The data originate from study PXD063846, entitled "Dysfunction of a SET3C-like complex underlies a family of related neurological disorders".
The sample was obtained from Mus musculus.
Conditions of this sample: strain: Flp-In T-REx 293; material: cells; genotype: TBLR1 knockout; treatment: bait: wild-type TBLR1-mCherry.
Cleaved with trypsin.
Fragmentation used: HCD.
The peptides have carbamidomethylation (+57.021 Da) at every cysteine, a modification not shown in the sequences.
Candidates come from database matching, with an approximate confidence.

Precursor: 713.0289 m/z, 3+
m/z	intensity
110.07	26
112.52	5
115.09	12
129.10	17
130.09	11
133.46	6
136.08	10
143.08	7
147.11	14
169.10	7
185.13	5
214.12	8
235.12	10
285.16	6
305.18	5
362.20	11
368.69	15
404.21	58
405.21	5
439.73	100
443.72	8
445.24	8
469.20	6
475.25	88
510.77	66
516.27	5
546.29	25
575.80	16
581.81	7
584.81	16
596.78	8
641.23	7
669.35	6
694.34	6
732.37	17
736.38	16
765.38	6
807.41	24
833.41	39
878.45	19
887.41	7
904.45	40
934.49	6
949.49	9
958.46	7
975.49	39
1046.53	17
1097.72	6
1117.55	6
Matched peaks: y1 +K at 147.11 | y3 +SA at 305.18 | y4 +G at 362.20 | y7 +NQQ at 732.37 | y8 +T at 833.41 | y9 +A at 904.45 | y10 +A at 975.49 | y11 +A at 1046.53 | y12 +A at 1117.55 | b2 +LA at 185.13 | b7 at 736.38 | b7^2 at 368.69 | b8 +A at 807.41 | b8^2 at 404.21 | b9 +A at 878.45 | b9^2 at 439.73 | b10 +A at 949.49 | b10^2 at 475.25 | b11^2 +A at 510.77 | b12^2 +A at 546.29 | b13^2 +A at 581.81 | y1-H2O at 129.10 | y1-NH3 at 130.09 | y9-NH3 at 887.41 | y9-H2O^2 at 443.72 | y10-NH3 at 958.46 | AA-CO internal at 115.09 | AA internal at 143.08 | AAA internal at 214.12 | AAAA internal at 285.16 | imm. H at 110.07
Possible sequences:
1. LAQQH(ox)AAAAAAAAAATNQQGSAK (medium, 70%)
Observed mass: 2136.065 Da